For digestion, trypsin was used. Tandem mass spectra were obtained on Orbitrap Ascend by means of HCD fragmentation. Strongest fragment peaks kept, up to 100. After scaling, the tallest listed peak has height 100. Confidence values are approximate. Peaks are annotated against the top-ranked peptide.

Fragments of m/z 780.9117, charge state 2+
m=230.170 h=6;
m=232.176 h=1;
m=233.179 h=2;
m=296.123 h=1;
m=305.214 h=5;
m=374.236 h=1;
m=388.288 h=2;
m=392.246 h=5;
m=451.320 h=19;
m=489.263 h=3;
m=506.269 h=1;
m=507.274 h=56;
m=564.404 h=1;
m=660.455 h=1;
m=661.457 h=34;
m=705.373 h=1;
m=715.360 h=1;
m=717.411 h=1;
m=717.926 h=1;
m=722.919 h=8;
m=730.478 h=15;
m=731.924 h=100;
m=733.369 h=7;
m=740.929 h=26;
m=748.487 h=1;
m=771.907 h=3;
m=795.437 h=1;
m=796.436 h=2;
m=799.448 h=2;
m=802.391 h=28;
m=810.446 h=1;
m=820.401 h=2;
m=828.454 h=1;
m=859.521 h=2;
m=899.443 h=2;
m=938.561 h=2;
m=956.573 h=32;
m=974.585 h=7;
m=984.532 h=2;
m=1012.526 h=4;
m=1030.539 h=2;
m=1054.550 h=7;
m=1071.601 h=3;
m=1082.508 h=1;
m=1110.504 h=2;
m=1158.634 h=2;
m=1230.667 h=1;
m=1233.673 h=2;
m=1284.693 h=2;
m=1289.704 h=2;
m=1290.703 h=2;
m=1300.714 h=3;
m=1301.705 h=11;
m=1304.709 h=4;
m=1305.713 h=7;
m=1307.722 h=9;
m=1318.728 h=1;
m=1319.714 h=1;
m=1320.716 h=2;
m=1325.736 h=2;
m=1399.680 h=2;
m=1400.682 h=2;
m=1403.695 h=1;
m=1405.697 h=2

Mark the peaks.
451.320 = y1 +K(+304.21); 564.404 = y2 +I; 661.457 = y3 +P; 828.454 = y4 +S(+79.97); 1054.550 = y6 +PE; 392.246 = b1 +(+304.21)-S; 507.274 = b2 +D; 733.369 = b4 +PE; 1110.504 = b7 +S(+79.97)PI; 730.478 = y4-H3PO4; 810.446 = y4-H2O; 859.521 = y5-H3PO4; 956.573 = y6-H3PO4; 1071.601 = y7-H3PO4; 489.263 = b2-H2O; 715.360 = b4-H2O; 802.391 = b5-H3PO4; 899.443 = b6-H3PO4; 1012.526 = b7-H3PO4; 705.373 = a4; 1082.508 = a7; 731.924 = parent-H3PO4^2; 771.907 = parent-H2O^2; 305.214 = cleaved tag

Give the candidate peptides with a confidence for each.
{"(+304.21)-SDPES(+79.97)PIK(+304.21)": "very high, 99%"}

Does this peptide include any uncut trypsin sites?
None present.

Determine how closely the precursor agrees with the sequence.
Calculated m/z: 780.9119; error: -0.3 ppm.

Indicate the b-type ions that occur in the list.
b1, b2, b4 and b7.